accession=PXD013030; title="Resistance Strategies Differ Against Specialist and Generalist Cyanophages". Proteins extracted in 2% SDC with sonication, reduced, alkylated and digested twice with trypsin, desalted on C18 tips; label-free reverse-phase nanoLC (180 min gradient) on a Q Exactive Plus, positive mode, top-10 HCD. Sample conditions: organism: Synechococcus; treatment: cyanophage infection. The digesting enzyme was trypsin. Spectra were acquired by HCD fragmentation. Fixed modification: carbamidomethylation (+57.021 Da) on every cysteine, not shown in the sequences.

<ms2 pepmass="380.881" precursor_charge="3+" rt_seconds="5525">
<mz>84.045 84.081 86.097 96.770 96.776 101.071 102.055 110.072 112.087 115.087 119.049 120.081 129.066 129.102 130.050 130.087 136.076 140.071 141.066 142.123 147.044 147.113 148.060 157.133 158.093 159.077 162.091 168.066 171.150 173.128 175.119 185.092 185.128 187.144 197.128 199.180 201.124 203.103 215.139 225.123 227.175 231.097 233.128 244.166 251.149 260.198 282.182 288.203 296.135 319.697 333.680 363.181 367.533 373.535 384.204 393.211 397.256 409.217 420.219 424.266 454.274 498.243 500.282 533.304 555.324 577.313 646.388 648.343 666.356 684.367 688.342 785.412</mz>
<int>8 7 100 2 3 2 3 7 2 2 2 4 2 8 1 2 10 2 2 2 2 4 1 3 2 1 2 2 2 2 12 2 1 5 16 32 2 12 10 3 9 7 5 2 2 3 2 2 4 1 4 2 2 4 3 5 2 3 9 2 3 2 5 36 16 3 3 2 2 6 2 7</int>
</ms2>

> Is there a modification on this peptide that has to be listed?
No.

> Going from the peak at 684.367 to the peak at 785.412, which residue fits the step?
It works out to 101.045, which fits threonine (T) (residue mass 101.048).

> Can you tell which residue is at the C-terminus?
K, that is, lysine.

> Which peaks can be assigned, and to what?
84.05 Imm-E-H2O; 84.08 Imm-K-NH3; 86.10 Imm-L/I; 102.06 a1; 110.07 Imm-H; 129.10 y1-H2O; 130.09 y1-NH3; 141.07 TG-H2O internal; 147.11 y1; 159.08 TG internal; 199.18 LI-CO internal; 203.10 TE-CO internal; 215.14 a2; 225.12 b2-H2O; 227.18 LI internal; 231.10 TE internal; 251.15 HL internal; 260.20 y2; 296.14 TGH internal; 333.68 y6-H2O 2+; 384.20 y7-H2O 2+; 393.21 y7 2+; 397.26 y3; 409.22 TGHL internal; 454.27 y4; 555.32 y5; 666.36 y6-H2O; 684.37 y6; 785.41 y7

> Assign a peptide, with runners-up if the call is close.
1) ELITETGHLK [0.99]